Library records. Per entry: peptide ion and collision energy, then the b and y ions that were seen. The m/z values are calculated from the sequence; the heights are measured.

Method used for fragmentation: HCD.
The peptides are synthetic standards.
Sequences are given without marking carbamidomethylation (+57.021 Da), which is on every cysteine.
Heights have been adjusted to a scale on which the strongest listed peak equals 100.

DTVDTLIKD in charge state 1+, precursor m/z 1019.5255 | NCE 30
<pre>
217.082, 24 [b2]
262.140, 45 [y2]
316.150, 32 [b3]
375.224, 33 [y3]
431.177, 29 [b4]
488.308, 16 [y4]
532.225, 100 [b5]
589.356, 26 [y5]
645.309, 63 [b6]
704.383, 13 [y6]
758.393, 16 [b7]
904.499, 9 [y8]
</pre>

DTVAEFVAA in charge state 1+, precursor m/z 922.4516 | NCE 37
<pre>
161.092, 9 [y2]
217.082, 62 [b2]
260.160, 2 [y3]
316.150, 100 [b3]
387.187, 85 [b4]
516.230, 43 [b5]
663.298, 8 [b6]
</pre>

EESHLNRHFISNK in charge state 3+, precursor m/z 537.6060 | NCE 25
<pre>
147.113, 25 [y1]
259.092, 19 [b2]
261.156, 6 [y2]
346.124, 2 [b3]
348.188, 11 [y3]
373.203, 4 [y6^2+]
433.709, 8 [b7^2+]
451.254, 6 [y7^2+]
461.272, 15 [y4]
483.183, 7 [b4]
502.239, 19 [b8^2+]
508.275, 39 [y8^2+]
564.817, 44 [y9^2+]
575.773, 20 [b9^2+]
596.267, 6 [b5]
608.340, 14 [y5]
632.315, 13 [b10^2+]
633.347, 31 [y10^2+]
675.831, 10 [b11^2+]
676.863, 100 [y11^2+]
732.853, 40 [b12^2+]
741.384, 10 [y12^2+]
745.399, 7 [y6]
866.411, 2 [b7]
</pre>